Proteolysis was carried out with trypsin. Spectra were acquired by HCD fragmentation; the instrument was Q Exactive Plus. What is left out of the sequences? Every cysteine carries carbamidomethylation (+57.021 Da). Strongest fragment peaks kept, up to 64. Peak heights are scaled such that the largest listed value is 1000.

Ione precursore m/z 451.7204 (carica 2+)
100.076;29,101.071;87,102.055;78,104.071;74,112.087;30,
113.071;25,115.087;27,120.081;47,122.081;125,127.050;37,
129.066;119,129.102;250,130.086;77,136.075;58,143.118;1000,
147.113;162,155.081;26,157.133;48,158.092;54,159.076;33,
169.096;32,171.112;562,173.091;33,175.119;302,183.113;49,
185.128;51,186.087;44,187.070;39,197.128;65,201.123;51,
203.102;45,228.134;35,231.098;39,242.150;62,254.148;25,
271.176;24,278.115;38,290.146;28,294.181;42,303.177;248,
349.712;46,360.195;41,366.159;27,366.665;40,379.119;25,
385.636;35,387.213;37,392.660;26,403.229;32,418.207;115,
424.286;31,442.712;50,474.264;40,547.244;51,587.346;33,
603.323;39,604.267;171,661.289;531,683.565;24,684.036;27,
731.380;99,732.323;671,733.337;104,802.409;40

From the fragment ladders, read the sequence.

The precursor appears at m/z 451.7204 with charge 2+; its neutral mass is 901.426 Da.

y ions read from the C-terminal end; the starting point is water plus a proton (19.018):
y1 175.119: +156.101 = R
y? 303.177: +128.058 = tentatively Q, or A + G, order unknown
y? 418.207: +115.030 = D
y? 547.244: +129.037 = E
y? 604.267: +57.023 = G
y? 661.289: +57.022 = G
y? 732.323: +71.034 = A
Step from the last y ion to MH+: 170.11 = tentatively A + V, or G + L/I, order unknown

Take a proton (1.007) as the start and read the b series from the N-terminus:
b2 171.112: +170.105 = tentatively A + V, or G + L/I, order unknown
b3 242.150: +71.038 = A

Combined: <170.105>AGGED<128.058>R. These steps give only the mass of each gap.

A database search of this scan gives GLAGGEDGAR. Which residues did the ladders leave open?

170.105 = GL (calculated 170.106)
128.058 = GA (calculated 128.059)
Total: 901.425 Da calculated, 901.426 Da from the precursor.

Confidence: 99%
Ions assigned: 143.118 a2, 732.323 y8, 171.112 b2, 661.289 y7, 175.119 y1, 303.177 y3, 604.267 y6, 129.066 internal-AG, 418.207 y4, 101.071 internal-AG-CO, 102.055 immonium E, 242.150 b3, 158.092 y1-NH3, 185.128 internal-LA, 547.244 y5, 442.712 precursor-H2O 2+, 157.133 internal-LA-CO, 186.087 internal-AGG, 366.665 y8 2+, 187.070 internal-GE, 159.076 internal-GE-CO, 112.087 immonium R-NH3